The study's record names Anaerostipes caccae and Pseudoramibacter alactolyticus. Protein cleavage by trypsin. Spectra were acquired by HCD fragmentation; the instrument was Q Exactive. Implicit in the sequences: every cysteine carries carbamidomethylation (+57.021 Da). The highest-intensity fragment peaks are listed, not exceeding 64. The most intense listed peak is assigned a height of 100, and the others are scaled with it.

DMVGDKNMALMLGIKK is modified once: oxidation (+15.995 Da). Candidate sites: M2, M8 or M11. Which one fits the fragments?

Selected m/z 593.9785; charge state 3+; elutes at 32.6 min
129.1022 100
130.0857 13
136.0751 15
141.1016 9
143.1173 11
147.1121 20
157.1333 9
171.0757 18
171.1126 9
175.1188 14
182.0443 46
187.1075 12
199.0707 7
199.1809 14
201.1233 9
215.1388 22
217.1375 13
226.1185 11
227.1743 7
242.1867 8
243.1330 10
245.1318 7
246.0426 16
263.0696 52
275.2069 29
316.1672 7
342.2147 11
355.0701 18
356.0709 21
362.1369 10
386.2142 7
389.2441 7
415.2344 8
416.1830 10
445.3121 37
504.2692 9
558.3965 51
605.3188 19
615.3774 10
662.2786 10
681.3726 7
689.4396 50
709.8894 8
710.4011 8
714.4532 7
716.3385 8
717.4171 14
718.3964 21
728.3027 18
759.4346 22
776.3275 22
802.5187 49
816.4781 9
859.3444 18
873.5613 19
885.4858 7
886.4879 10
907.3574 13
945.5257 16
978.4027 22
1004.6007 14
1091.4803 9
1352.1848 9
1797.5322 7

The assignment to M2 agrees with b2 at 263.0696, y14(2+) at 759.4346 and b7 at 776.3275, while the assignment to M8 does not. Modification at M2 explains b2 at 263.0696, y6 at 689.4396 and y7 at 802.5187; modification at M11 does not. The modified residue is M2: DM(+15.99)VGDKNMALMLGIKK.

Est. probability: 99%
Peak assignments:
129.1022 → y1-18
130.0857 → y1-17
143.1173 → int(LG-28)
147.1121 → y1
171.1126 → int(LG)
199.0707 → b2-64
217.1375 → int(LM-28)
242.1867 → int(IK)
245.1318 → int(LM)
263.0696 → b2
275.2069 → y2
316.1672 → int(MAL)
362.1369 → b3
415.2344 → int(LMLG)
445.3121 → y4
558.3965 → y5
662.2786 → b6
681.3726 → y12(2+)
689.4396 → y6
709.8894 → y13(2+)
759.4346 → y14(2+)
776.3275 → b7
802.5187 → y7
873.5613 → y8
907.3574 → b8
978.4027 → b9
1004.6007 → y9
1091.4803 → b10